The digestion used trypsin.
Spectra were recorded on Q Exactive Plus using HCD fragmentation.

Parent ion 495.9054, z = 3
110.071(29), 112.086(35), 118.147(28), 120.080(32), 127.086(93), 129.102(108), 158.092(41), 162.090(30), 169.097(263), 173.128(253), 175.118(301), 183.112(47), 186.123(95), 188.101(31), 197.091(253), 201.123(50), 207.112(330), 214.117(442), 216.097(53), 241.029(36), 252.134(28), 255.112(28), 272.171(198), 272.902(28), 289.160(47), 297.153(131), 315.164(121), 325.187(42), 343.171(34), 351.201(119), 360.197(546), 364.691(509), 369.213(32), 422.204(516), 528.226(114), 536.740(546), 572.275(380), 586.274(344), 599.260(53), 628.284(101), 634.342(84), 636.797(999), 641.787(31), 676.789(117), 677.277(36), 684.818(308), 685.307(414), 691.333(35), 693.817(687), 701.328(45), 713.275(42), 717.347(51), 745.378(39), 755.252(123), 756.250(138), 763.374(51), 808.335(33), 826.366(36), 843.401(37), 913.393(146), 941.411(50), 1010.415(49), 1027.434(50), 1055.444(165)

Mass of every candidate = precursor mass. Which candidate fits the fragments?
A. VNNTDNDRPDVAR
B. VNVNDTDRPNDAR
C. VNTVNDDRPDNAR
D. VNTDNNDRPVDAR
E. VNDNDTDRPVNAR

Candidate C: VNTVNDDRPDNAR.

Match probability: 99%
Ion assignments:
y1 +R 175.12
y3 +NA 360.20
y5 +PD 572.28
y6++ +R 364.69
y7 +D 843.40
y7++ 422.20
y9++ +ND 536.74
y10++ +V 586.27
y11++ +T 636.80
y12++ +N 693.82
b2 +VN 214.12
b3 +T 315.16
y1-NH3 158.09
y3-NH3 343.17
y9-NH3 1055.44
y9-NH3++ 528.23
y11-NH3++ 628.28
y12-H2O++ 684.82
y12-NH3++ 685.31
b2-NH3 197.09
b3-H2O 297.15
a2 186.12
int. TV-CO 173.13
int. TV-H2O 183.11
int. NT-CO 188.10
int. TV 201.12
int. NT 216.10
R-NH3 immonium 112.09